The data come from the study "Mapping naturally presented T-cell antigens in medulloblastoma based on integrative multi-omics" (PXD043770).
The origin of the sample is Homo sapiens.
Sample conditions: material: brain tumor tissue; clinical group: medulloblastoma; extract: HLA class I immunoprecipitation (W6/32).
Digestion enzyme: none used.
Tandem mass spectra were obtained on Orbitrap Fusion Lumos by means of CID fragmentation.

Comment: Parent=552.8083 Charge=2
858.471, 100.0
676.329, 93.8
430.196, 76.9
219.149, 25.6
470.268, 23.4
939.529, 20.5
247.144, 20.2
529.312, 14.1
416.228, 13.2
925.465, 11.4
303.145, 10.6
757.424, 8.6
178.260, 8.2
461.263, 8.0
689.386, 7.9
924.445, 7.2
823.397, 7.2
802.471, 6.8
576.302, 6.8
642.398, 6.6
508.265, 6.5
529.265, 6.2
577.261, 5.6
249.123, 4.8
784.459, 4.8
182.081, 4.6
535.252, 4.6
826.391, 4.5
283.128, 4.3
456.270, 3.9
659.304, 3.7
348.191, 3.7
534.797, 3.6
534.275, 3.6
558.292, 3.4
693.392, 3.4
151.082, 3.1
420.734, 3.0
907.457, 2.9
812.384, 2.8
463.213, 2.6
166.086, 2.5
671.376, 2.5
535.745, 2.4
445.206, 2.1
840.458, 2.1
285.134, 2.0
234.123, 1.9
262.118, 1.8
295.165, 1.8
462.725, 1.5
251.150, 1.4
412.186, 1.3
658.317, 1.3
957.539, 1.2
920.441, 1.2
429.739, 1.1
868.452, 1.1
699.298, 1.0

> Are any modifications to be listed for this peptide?
None.

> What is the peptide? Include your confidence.
FVTDLLLHF
Confidence in the match: 99%

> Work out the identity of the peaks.
166.086  y1
303.145  y2
416.228  y3
529.312  y4
642.398  y5
757.424  y6
858.471  y7
429.739  y7^2+
957.539  y8
247.144  b2
348.191  b3
463.213  b4
576.302  b5
689.386  b6
802.471  b7
939.529  b8
470.268  b8^2+
285.134  y2-H2O
840.458  y7-H2O
420.734  y7-H2O^2+
445.206  b4-H2O
558.292  b5-H2O
671.376  b6-H2O
784.459  b7-H2O
461.263  b8-H2O^2+
219.149  a2
251.150  internal LH
Another precursor seems to contribute: NFSDLVFTY, charge 2, m/z 553.26; its peaks: y1 182.081, b2 262.118, y2 283.128, y3 430.196, y4 529.265, b5 577.261, b6 676.329, b7 823.397, b8 924.445